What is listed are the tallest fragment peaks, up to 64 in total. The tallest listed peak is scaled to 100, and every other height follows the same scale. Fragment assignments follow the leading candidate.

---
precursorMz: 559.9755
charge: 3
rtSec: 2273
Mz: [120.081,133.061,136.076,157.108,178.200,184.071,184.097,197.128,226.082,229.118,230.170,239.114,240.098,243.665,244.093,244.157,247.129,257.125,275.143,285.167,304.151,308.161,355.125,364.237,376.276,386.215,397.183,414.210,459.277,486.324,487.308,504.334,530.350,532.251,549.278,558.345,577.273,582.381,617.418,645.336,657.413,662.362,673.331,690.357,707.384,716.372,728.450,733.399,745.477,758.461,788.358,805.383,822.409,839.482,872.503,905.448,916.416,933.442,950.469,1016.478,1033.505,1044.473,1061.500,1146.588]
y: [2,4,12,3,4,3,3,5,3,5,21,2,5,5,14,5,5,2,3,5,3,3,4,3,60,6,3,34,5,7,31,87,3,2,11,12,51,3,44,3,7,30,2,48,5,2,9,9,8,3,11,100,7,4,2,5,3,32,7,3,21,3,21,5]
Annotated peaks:
ion	m/z
immonium Y	136.076
LD internal	229.118
intact tag	230.170
DQ internal	244.093
y2-NH3(2+)	244.157
QQ internal	257.125
b2	285.167
y1	376.276
a3	386.215
b3-NH3	397.183
b3	414.210
y2-H2O	486.324
y2-NH3	487.308
y2	504.334
a4	549.278
b4	577.273
y3	617.418
a5	662.362
b5-NH3	673.331
b5	690.357
y4-NH3	728.450
y4	745.477
b6-NH3	788.358
b6	805.383
a7	905.448
b7-NH3	916.416
b7	933.442
a8	1033.505
b8-NH3	1044.473
b8	1061.500
Leading candidate: RQEYLDQQLQK[+229.1629], secure, 99%
Precursor error: -0.1 ppm
Matched intensity: 83%
Backbone bonds with an ion: 9 of 10
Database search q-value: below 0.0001
Protein: Kinesin family member 13B (Kif13b, A0A286YCV9)

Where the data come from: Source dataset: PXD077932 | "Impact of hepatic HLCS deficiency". The sample was sourced from Mus musculus. Digestion was done with trypsin. Fragment spectra were generated by HCD and measured on Orbitrap Fusion Lumos.